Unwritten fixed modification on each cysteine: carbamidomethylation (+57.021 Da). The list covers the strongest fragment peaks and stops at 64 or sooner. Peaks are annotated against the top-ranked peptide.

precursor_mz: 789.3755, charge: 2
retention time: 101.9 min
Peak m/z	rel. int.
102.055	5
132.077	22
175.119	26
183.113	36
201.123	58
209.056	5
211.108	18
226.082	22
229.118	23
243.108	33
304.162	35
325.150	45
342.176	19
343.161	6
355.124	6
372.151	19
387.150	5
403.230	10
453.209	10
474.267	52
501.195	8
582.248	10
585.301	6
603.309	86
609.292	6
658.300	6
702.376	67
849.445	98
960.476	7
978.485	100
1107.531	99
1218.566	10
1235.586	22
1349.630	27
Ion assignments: 175.119 -> y_1+ +R, 304.162 -> y_2+ +E, 403.230 -> y_3+ +V, 474.267 -> y_4+ +A, 603.309 -> y_5+ +E, 702.376 -> y_6+ +V, 849.445 -> y_7+ +F, 978.485 -> y_8+ +E, 1107.531 -> y_9+ +E, 1235.586 -> y_10+ +Q, 1349.630 -> y_11+ +N, 229.118 -> b_2+ +EV, 343.161 -> b_3+ +N, 585.301 -> y_5-H2O+, 960.476 -> y_8-H2O+, 1218.566 -> y_10-NH3+, 609.292 -> y_10-H2O++, 211.108 -> b_2-H2O+, 325.150 -> b_3-H2O+, 453.209 -> b_4-H2O+, 582.248 -> b_5-H2O+, 102.055 -> a_1+, 201.123 -> a_2+, 243.108 -> int NQ, 342.176 -> int VNQ, 372.151 -> int NQE, 387.150 -> int QEE, 501.195 -> int NQEE
Peptide: EVNQEEFVEAVER (0.99)
Modifications: none; Explained intensity: 90%; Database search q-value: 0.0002; From protein: ATP-dependent zinc metalloprotease FtsH (ftsH, B9L7G5); Precursor neutral mass: 1576.736 Da; Order taken from the database: E1-V2

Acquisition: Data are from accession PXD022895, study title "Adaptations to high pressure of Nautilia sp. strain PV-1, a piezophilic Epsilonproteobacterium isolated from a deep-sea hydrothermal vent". Sample species: Nautilia sp. PV-1. The sample: strain: PV-1; material: cells; genome: NZ_CP026530. Proteolysis was carried out with trypsin. MS instrument: Q Exactive HF.